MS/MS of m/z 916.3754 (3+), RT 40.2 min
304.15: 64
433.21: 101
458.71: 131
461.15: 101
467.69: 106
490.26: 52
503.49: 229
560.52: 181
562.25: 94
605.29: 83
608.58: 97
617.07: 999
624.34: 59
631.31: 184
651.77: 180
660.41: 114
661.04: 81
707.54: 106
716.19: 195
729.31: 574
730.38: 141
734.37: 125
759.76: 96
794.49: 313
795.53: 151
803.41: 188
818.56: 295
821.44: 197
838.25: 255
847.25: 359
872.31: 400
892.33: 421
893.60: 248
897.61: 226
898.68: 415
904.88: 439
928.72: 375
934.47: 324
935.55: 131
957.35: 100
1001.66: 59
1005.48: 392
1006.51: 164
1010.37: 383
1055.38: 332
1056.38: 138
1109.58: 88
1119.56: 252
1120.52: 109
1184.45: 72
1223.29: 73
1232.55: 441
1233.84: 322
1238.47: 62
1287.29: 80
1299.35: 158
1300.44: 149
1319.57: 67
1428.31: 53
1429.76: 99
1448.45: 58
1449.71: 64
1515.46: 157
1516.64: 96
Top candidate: [+229.1629]-EMDESLANLSEDEYYS[+79.9663]EEER
ID confidence: 98%
Could also be: n/a
Monoisotopic mass: 2746.1044 Da
Mass error: -0.0 ppm
Cleavages seen: 18 of 19
Measured neutral mass: 2746.104 Da
Order taken from the database: E1-M2
Identified fragments:
304.15: 64 [y2]
433.21: 101 [y3]
458.71: 131 [unknown]
461.15: 101 [unknown]
467.69: 106 [unknown]
490.26: 52 [b2]
503.49: 229 [b7^2]
560.52: 181 [b8^2]
562.25: 94 [y4]
605.29: 83 [b3]
608.58: 97 [unknown]
617.07: 999 [b9^2]
624.34: 59 [unknown]
631.31: 184 [y5-H3PO4]
651.77: 180 [unknown]
660.41: 114 [b10^2]
661.04: 81 [unknown]
707.54: 106 [unknown]
716.19: 195 [unknown]
729.31: 574 [y5]
730.38: 141 [y5 M+1]
734.37: 125 [b4]
759.76: 96 [unknown]
794.49: 313 [y6-H3PO4]
795.53: 151 [y6-H3PO4 M+1]
803.41: 188 [b5-H2O]
818.56: 295 [unknown]
821.44: 197 [b5]
838.25: 255 [unknown]
847.25: 359 [b13^2]
872.31: 400 [y13^2]
892.33: 421 [y6]
893.60: 248 [unknown]
897.61: 226 [unknown]
898.68: 415 [unknown]
904.88: 439 [unknown]
928.72: 375 [b14^2]
934.47: 324 [b6]
935.55: 131 [b6 M+1]
957.35: 100 [y7-H3PO4]
1001.66: 59 [unknown]
1005.48: 392 [b7]
1006.51: 164 [b7 M+1]
1010.37: 383 [b15^2]
1055.38: 332 [y7]
1056.38: 138 [y7 M+1]
1109.58: 88 [unknown]
1119.56: 252 [b8]
1120.52: 109 [b8 M+1]
1184.45: 72 [y8]
1223.29: 73 [unknown]
1232.55: 441 [b9]
1233.84: 322 [unknown]
1238.47: 62 [b19-H3PO4^2]
1287.29: 80 [b19^2]
1299.35: 158 [y9]
1300.44: 149 [y9 M+1]
1319.57: 67 [b10]
1428.31: 53 [unknown]
1429.76: 99 [unknown]
1448.45: 58 [unknown]
1449.71: 64 [unknown]
1515.46: 157 [y11]
1516.64: 96 [y11 M+1]

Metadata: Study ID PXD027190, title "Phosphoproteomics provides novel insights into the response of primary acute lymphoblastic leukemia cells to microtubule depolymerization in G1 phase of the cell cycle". The sample was sourced from Homo sapiens. Sample conditions: strain: ALL-5 primary acute lymphoblastic leukemia cells; material: cells (G1 phase, elutriated); health: acute lymphoblastic leukemia; medium: Iscove's Modified Dulbecco's Medium with supplements; extract: phosphopeptide enriched (TiO2 and Fe-NTA). Digested with trypsin. Analysis was carried out on Orbitrap Fusion Lumos. Fragment tolerance: 0.5 m/z.